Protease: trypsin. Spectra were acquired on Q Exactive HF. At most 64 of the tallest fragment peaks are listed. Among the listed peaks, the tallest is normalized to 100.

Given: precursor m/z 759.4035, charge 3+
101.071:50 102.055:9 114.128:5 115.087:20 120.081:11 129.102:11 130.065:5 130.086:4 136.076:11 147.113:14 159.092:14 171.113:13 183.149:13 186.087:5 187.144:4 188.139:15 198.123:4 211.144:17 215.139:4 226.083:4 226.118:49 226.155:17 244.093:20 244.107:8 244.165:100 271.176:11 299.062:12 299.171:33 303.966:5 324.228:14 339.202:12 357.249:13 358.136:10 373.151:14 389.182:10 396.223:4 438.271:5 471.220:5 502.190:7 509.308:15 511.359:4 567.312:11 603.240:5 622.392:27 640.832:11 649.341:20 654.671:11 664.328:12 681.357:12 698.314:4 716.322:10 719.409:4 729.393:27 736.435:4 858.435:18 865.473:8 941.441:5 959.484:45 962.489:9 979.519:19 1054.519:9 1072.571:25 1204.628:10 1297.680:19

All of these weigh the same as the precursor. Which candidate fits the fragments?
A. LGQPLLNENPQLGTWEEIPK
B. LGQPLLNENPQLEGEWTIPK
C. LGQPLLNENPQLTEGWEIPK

C; LGQPLLNENPQLTEGWEIPK. The b and y ions that match come to 16 for A, 16 for B and 18 for C.

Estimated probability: 99%
Ions assigned: 101.07 = Q immonium; 102.06 = E immonium; 129.10 = y1-H2O; 130.09 = y1-NH3; 147.11 = y1; 159.09 = W immonium; 171.11 = b2; 183.15 = internal PL-CO; 186.09 = internal GQ; 187.14 = internal LT-CO; 198.12 = internal QP-CO; 211.14 = internal PL; 215.14 = internal LT; 226.08 = internal NE-H2O; 226.12 = internal QP; 226.16 = y2-H2O; 244.09 = internal NE; 244.11 = internal GW; 244.17 = y2; 271.18 = a3; 299.17 = b3; 324.23 = internal PLL; 339.20 = internal QPL; 357.25 = y3; 358.14 = internal NEN; 373.15 = internal EGW; 396.22 = b4; 438.27 = internal PLLN; 471.22 = internal LNEN; 502.19 = internal EGWE; 509.31 = b5; 567.31 = internal PLLNE; 622.39 = b6; 640.83 = y11-NH3++; 649.34 = y11++; 681.36 = internal PLLNEN; 719.41 = b7-NH3; 729.39 = y6; 736.44 = b7; 858.44 = y7; 865.47 = b8; 959.48 = y8; 962.49 = b9-NH3; 979.52 = b9; 1072.57 = y9; 1204.63 = b11; 1297.68 = y11